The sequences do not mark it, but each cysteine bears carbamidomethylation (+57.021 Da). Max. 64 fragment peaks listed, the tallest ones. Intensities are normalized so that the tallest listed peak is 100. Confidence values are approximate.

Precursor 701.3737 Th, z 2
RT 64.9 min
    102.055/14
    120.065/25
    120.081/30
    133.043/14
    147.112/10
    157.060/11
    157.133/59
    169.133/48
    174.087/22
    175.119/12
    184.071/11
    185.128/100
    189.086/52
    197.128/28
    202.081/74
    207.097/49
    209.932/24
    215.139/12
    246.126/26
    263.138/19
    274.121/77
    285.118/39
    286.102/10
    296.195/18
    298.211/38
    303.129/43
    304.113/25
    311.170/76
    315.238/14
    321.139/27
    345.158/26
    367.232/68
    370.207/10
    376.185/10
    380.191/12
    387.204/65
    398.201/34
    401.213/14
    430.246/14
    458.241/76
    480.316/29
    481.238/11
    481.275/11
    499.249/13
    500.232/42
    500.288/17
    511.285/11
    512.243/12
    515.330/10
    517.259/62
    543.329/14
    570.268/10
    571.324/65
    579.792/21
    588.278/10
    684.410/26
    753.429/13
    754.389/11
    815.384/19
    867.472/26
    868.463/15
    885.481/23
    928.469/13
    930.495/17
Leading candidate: AIICIISNPVNST - 99%
PTMs: only the fixed ones | Formula: C60H104N16O20S | Theoretical neutral mass: 1400.7334 Da | Explained intensity: 72% | Bond coverage: 9 of 12 | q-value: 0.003 | From protein: Malate dehydrogenase (LOC116287870, A0A6P8H4G2) | Protein positions: 140-152
Assignments:
102.06 y1-H2O
120.07 y1
133.04 imm C(cam)
157.13 a2
169.13 int PV-CO
174.09 int SN-CO
184.07 int SN-H2O
185.13 b2
189.09 y2-H2O
197.13 int PV
202.08 int SN
207.10 y2
246.13 int IC-CO
274.12 int IC
298.21 b3
303.13 y3-H2O
304.11 y3-NH3
311.17 int NPV
321.14 y3
387.20 int IIC
398.20 int SNPV
430.25 a4
458.24 b4
499.25 y5-H2O
500.23 y5-NH3
500.29 int IICI
517.26 y5
543.33 a5
571.32 b5
684.41 b6
753.43 b7-H2O
867.47 b8-H2O
868.46 b8-NH3
885.48 b8

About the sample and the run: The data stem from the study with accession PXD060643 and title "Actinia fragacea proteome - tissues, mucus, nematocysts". The biological material was derived from Actinia fragacea. Peptides were produced with trypsin as the protease. The instrument was Q Exactive HF, and the fragmentation method was HCD.